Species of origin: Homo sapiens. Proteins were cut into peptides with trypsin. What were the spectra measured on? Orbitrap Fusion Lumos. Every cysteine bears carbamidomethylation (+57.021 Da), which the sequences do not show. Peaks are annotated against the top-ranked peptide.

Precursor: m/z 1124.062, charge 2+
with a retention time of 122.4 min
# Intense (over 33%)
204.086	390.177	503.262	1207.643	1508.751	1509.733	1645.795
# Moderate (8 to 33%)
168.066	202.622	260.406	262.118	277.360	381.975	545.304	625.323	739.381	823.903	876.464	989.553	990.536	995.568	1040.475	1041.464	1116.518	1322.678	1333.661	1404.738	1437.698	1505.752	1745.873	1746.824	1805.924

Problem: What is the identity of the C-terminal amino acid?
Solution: Arginine, symbol R.

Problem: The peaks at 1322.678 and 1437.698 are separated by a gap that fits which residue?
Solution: The gap amounts to 115.020; the matching residue is aspartate (D) at residue mass 115.027.

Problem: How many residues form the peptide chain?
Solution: 19 residues.

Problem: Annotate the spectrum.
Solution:
  995.568 y8+
  1207.643 y10+ +PD
  1322.678 y11+ +D
  1437.698 y12+ +D
  1508.751 y13+ +A
  1645.795 y14+ +H
  262.118 b2+ +NF
  390.177 b3+ +Q
  503.262 b4+ +I
  739.381 b6+ +VH
  1040.475 b9+ +ADD

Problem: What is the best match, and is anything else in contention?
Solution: NFQIVHADDPDYIVLQFGR
Confidence in the match: secure, 99%
Not ruled out: -

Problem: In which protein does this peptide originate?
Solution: Tubby-related protein 1 (TULP1, O00294), residues 490 to 508.